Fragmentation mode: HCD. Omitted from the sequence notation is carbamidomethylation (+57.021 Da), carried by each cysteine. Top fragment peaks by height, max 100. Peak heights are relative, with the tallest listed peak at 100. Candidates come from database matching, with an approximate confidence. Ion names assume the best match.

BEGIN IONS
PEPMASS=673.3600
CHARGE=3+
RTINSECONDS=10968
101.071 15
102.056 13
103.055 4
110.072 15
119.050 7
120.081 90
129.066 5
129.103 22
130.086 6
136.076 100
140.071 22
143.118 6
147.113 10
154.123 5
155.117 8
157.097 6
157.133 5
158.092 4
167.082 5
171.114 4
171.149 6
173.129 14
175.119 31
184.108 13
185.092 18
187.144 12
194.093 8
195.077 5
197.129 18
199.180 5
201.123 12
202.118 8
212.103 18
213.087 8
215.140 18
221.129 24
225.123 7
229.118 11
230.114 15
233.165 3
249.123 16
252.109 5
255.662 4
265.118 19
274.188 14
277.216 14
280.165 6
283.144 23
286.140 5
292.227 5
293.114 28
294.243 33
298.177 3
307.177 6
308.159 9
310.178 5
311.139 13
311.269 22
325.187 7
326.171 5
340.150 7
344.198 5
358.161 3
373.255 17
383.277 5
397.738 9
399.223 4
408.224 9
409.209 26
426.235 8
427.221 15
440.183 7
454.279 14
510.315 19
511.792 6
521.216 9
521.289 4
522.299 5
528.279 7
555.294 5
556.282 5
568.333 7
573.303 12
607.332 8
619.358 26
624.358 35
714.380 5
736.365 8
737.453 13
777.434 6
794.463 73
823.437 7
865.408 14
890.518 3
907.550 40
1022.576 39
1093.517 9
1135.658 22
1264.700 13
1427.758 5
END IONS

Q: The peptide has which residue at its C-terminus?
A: Residue: arginine (R).

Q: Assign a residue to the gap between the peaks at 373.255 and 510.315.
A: Gap: 137.060 | Match: histidine (H) | Residue mass: 137.059

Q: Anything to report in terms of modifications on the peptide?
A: Nope.

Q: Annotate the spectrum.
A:
| m/z | ion |
|---|---|
| 101.071 | a1 |
| 102.056 | immonium E |
| 110.072 | immonium H |
| 120.081 | immonium F |
| 136.076 | immonium Y |
| 143.118 | internal LG-CO |
| 158.092 | y1-NH3 |
| 171.114 | internal LG |
| 175.119 | y1 |
| 187.144 | internal TL-CO |
| 197.129 | internal TL-H2O |
| 201.123 | internal LD-CO |
| 202.118 | a2 |
| 212.103 | b2-H2O |
| 213.087 | b2-NH3 |
| 215.140 | internal TL |
| 221.129 | internal TF-CO |
| 229.118 | internal LD |
| 230.114 | b2 |
| 249.123 | internal TF |
| 252.109 | internal NH |
| 255.662 | y4 2+ |
| 265.118 | internal YE-CO |
| 274.188 | y2 |
| 283.144 | internal FY-CO |
| 286.140 | internal DLG |
| 293.114 | internal YE |
| 311.139 | internal FY |
| 325.187 | b3-H2O |
| 326.171 | b3-NH3 |
| 340.150 | internal ELD-H2O |
| 358.161 | internal ELD |
| 373.255 | y3 |
| 397.738 | y7 2+ |
| 399.223 | internal LDLG |
| 426.235 | b4-H2O |
| 427.221 | b4-NH3 |
| 440.183 | internal FYE |
| 454.279 | y8 2+ |
| 510.315 | y4 |
| 511.792 | y9 2+ |
| 568.333 | y10 2+ |
| 573.303 | b5-H2O |
| 607.332 | y5-NH3 |
| 624.358 | y5 |
| 714.380 | y12 2+ |
| 736.365 | b6-H2O |
| 777.434 | y7-NH3 |
| 794.463 | y7 |
| 865.408 | b7-H2O |
| 890.518 | y8-NH3 |
| 907.550 | y8 |
| 1022.576 | y9 |
| 1093.517 | b9-H2O |
| 1135.658 | y10 |
| 1264.700 | y11 |
| 1427.758 | y12 |

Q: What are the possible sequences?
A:
1) QTLTFYELDLGLNHVVR | 99%

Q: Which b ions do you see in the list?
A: b2.

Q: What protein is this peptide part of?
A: Splicing factor 3B subunit 3 (SF3B3, Q15393), residues 206 to 222.

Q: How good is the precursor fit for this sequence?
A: The deviation from the calculated m/z of 673.3617 is -2.5 ppm.